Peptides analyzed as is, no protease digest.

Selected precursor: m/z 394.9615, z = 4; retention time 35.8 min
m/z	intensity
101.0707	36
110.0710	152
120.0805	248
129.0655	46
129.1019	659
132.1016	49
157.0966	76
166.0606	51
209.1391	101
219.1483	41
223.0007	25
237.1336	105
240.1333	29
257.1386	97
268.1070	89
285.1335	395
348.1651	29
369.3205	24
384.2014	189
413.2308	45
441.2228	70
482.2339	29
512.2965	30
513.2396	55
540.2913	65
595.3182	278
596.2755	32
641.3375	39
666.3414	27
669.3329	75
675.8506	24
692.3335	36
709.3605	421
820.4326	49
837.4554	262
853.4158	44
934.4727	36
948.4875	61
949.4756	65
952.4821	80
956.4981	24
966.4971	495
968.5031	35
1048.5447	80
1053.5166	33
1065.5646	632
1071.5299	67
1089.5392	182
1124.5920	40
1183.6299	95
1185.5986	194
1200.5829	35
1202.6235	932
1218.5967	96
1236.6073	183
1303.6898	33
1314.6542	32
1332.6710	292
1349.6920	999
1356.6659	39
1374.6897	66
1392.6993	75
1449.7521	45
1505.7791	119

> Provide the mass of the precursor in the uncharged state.
The calculation (m/z − 1.00728) × 4 returns 1575.817 Da.

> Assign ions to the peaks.
a2 at 101.0707; imm. H at 110.0710; imm. F at 120.0805; b2 at 129.0655; GV-CO internal at 129.1019; y1 at 132.1016; GV internal at 157.0966; HV-CO internal at 209.1391; HV internal at 237.1336; FH-CO internal at 257.1386; FH internal at 285.1335; VFH internal at 384.2014; GVFH internal at 441.2228; y5 at 595.3182; y11-H2O²⁺ at 666.3414; y6-NH3 at 692.3335; y6 at 709.3605; y7-NH3 at 820.4326; y7 at 837.4554; y8-H2O at 948.4875; y8-NH3 at 949.4756; y8 at 966.4971; y9-NH3 at 1048.5447; y9 at 1065.5646; y10-NH3 at 1185.5986; y10 at 1202.6235; y11-NH3 at 1332.6710; y11 at 1349.6920; y13 at 1505.7791

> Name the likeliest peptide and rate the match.
AGVFHVEKNGRYSI (0.99)

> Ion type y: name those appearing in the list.
y1, y5, y6, y7, y8, y9, y10, y11 and y13.

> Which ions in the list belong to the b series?
b2.